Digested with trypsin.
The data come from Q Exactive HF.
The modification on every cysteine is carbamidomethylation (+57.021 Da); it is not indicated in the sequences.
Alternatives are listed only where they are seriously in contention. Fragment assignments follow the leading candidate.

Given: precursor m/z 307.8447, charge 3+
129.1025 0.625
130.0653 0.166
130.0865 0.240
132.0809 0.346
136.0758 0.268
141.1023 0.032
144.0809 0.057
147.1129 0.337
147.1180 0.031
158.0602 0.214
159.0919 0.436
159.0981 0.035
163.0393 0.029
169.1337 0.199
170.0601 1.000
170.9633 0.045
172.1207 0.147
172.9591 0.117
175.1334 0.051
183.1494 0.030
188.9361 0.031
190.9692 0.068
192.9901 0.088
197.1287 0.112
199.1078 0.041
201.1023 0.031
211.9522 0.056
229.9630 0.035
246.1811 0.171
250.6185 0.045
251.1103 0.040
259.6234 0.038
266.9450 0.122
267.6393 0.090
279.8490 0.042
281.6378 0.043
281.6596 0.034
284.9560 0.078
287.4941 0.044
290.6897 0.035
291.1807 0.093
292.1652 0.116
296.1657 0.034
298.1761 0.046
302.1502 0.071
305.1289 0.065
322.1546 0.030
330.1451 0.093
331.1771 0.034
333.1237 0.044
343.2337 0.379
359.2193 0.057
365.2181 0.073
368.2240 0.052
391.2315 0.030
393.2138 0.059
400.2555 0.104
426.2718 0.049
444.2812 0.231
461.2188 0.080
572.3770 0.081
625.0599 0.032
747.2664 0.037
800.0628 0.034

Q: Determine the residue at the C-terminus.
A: K, that is, lysine.

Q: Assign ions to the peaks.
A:
y1 147.1129
y2 246.1811
y3 343.2337
y3 2+ 172.1207
y4 444.2812
y5 572.3770
y6 2+ 368.2240
y1-H2O 129.1025
y1-NH3 130.0865
y4-H2O 426.2718
y6-H2O 2+ 359.2193
b3-NH3 461.2188
b4-NH3 2+ 281.6378
a2 322.1546
int. TPV 298.1761
int. YKT 393.2138
imm Y 136.0758
imm W 159.0919

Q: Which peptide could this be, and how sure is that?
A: WYKTPVK
Chance of being right: 99%
Alternatives: n/a

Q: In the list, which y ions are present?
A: y1, y2, y3, y4, y5 and y6.